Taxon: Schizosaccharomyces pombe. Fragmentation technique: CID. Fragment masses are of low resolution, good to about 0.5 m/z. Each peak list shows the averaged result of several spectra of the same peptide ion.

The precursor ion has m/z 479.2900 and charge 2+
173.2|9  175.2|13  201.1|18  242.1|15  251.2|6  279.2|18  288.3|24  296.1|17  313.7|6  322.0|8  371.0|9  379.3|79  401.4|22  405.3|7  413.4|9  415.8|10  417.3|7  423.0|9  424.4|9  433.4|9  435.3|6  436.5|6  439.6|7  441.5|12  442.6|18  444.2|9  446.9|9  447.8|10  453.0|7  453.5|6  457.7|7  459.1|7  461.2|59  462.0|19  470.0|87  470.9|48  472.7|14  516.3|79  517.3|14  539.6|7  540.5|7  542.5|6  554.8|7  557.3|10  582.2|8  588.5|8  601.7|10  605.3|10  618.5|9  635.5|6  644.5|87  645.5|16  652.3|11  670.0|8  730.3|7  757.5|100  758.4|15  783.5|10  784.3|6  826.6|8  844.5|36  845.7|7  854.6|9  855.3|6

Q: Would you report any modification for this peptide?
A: No.

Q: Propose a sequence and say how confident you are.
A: LSLQDIIR
Confidence: confident

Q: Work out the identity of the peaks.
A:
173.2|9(a2)  175.2|13(y1)  201.1|18(b2)  242.1|15(none)  251.2|6(none)  279.2|18(none)  288.3|24(y2)  296.1|17(none)  313.7|6(none)  322.0|8(none)  371.0|9(none)  379.3|79(y6^2)  401.4|22(y3)  405.3|7(none)  413.4|9(none)  415.8|10(none)  417.3|7(none)  423.0|9(y7^2)  424.4|9(b4-H2O)  433.4|9(none)  435.3|6(none)  436.5|6(none)  439.6|7(none)  441.5|12(none)  442.6|18(none)  444.2|9(none)  446.9|9(none)  447.8|10(none)  453.0|7(none)  453.5|6(none)  457.7|7(none)  459.1|7(none)  461.2|59(none)  462.0|19(none)  470.0|87(p-H2O^2)  470.9|48(none)  472.7|14(none)  516.3|79(y4)  517.3|14(y4 iso1)  539.6|7(none)  540.5|7(none)  542.5|6(none)  554.8|7(none)  557.3|10(b5)  582.2|8(none)  588.5|8(none)  601.7|10(none)  605.3|10(none)  618.5|9(none)  635.5|6(none)  644.5|87(y5)  645.5|16(y5 iso1)  652.3|11(b6-H2O)  670.0|8(none)  730.3|7(none)  757.5|100(y6)  758.4|15(y6 iso1)  783.5|10(b7)  784.3|6(none)  826.6|8(y7-H2O)  844.5|36(y7)  845.7|7(none)  854.6|9(none)  855.3|6(none)

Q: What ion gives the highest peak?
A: m/z 757.5 represents y6, namely the last 6 residues (LQDIIR), charge 1+.

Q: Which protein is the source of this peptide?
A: eIF-2-alpha kinase GCN2 (gcn2, Q9HGN1), residues 734 to 741.

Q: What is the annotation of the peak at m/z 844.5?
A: The ion y7 gives the peak at m/z 844.5; it corresponds to the last 7 residues (SLQDIIR), charge 1+.

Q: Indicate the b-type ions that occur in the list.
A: b2, b5 and b7.